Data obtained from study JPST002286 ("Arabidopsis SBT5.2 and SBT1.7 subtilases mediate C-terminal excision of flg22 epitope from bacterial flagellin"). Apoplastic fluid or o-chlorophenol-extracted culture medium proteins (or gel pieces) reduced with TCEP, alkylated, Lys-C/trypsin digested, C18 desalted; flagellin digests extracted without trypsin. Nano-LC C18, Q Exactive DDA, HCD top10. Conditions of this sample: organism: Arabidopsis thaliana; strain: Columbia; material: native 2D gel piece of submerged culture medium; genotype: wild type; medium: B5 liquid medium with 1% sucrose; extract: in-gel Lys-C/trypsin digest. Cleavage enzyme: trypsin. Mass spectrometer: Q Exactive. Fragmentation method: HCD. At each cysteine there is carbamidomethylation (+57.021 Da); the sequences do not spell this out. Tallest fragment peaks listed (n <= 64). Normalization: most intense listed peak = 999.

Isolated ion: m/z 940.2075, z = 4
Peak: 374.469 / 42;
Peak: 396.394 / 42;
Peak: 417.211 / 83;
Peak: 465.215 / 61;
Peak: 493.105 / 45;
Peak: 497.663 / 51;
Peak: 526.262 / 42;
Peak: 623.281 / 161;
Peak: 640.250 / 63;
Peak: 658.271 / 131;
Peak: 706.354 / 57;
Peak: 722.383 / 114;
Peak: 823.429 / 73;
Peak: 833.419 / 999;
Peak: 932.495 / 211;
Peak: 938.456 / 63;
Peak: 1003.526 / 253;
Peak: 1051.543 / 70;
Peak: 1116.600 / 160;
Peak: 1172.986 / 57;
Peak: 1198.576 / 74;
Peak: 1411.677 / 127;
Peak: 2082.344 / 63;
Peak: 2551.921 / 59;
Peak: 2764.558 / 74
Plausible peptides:
1) RYSTTITDLM(ox)NVNAM(ox)GAPDVSSGDILAVPLSACASK - probable, 90%
Mass error: +0.0 ppm
Explained intensity: 79%
Cleavages seen: 12 of 35
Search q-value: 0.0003
Measured neutral mass: 3756.801 Da
Residues the ladder does not order: R1-I6, N11-V12, N13-I25, P29-L30, S31-A32, C33-K36
Peak annotations:
y8^2+: 417.211
y4: 465.215
y6: 623.281
b12^2+: 706.354
b6: 722.383
b7: 823.429
y8: 833.419
y9: 932.495
b8: 938.456
y10: 1003.526
b9: 1051.543
y11: 1116.600
b10: 1198.576
b12: 1411.677